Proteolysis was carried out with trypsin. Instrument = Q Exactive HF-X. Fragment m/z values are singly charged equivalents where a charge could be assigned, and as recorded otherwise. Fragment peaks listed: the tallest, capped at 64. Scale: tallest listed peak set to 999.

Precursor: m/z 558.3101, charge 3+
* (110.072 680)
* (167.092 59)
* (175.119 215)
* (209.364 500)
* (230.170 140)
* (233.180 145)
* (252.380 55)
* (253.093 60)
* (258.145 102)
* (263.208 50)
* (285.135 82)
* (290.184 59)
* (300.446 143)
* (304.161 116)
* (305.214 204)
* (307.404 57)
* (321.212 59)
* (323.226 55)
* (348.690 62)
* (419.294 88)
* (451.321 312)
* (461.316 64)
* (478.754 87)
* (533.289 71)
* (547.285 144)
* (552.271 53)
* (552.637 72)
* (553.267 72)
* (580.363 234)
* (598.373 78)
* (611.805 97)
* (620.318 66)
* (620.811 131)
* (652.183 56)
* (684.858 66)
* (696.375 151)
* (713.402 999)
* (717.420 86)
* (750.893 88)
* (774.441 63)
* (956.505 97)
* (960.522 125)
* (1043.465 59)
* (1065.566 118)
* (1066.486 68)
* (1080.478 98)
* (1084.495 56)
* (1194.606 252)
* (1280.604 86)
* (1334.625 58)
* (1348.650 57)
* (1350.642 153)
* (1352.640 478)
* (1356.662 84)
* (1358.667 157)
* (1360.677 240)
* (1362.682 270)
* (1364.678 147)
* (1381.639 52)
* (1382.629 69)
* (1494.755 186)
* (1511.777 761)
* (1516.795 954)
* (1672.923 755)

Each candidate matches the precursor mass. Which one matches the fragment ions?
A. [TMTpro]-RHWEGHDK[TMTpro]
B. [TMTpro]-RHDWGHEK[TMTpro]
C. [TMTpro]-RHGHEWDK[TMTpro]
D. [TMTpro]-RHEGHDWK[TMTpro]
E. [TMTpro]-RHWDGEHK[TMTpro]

Option B.

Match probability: 99%
Annotated peaks: 451.321 y1 +K[TMTpro], 580.363 y2 +E, 717.420 y3 +H, 774.441 y4 +G, 960.522 y5 +W, 461.316 b1 +[TMTpro]-R, 598.373 b2 +H, 713.402 b3 +D, 956.505 b5 +WG, 478.754 b5^2+, 547.285 b6^2+ +H, 611.805 b7^2+ +E, 1194.606 y7-H2O, 696.375 b3-NH3, 348.690 b3-NH3^2+, 552.637 precursor-NH3^3+, 1672.923 precursor, 110.072 imm. H, 305.214 cleaved tag